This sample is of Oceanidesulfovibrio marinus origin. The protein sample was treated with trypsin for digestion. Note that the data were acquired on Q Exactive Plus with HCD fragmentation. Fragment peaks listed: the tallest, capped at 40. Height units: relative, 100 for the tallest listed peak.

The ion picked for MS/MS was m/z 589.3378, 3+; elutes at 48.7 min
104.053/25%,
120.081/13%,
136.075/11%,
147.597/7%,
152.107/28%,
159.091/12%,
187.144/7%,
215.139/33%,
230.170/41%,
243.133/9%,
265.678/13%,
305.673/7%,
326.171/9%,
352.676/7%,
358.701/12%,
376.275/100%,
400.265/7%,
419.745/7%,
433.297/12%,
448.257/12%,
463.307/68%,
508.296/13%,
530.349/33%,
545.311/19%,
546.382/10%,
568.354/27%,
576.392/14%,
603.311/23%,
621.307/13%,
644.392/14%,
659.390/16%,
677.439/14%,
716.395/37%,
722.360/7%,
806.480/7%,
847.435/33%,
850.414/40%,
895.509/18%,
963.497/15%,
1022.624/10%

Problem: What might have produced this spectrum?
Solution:
1. [+229.1629]-MGGQLMLETLSK[+229.1629] (0.99)

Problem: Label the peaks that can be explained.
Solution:
  376.275 y1
  463.307 y2
  576.392 y3
  677.439 y4
  806.480 y5
  603.311 b4
  716.395 b5
  847.435 b6
  187.144 internal-TL-CO
  215.139 internal-TL
  243.133 internal-LE
  104.053 M immonium
  230.170 intact tag

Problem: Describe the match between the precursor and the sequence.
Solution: The theoretical m/z is 589.3367, which gives an error of +1.8 ppm.

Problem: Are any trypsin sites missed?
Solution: None.

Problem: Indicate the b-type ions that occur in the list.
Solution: b4, b5 and b6.